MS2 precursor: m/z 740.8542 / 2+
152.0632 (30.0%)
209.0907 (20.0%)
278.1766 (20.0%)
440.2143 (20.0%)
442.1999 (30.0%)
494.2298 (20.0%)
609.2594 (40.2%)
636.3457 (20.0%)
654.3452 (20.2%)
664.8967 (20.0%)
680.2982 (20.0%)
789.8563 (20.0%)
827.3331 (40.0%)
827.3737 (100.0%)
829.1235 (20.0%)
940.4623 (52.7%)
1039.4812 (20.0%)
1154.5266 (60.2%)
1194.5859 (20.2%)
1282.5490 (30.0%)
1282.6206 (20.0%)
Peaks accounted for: 494.23 (y3 +EW(+3.99)R), 609.26 (y4 +D), 680.30 (y5 +A), 827.37 (y6 +F), 940.46 (y7 +I), 1154.53 (y9 +DV), 1282.62 (y10 +Q), 442.20 (b4), 654.35 (b6 +VI), 636.35 (b6-H2O), 440.21 (int(PQDV))
Possible peptides:
#1 TPQDVIFADEW(+3.99)R | very likely, 85%
PTMs: oxidation to kynurenine on W11
Molecular formula: C66H97N17O22
Monoisotopic mass: 1479.6994 Da
Bond coverage: 8 of 11
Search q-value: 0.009
Species: Escherichia coli
Order taken from the database: T1-P2, E10-R12

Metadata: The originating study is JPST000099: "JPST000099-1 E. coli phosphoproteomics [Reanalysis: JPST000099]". The sample was obtained from Escherichia coli. Conditions of this sample: extract: phosphopeptide enrichment. The proteins had been digested by trypsin. Source instrument: TripleTOF 5600.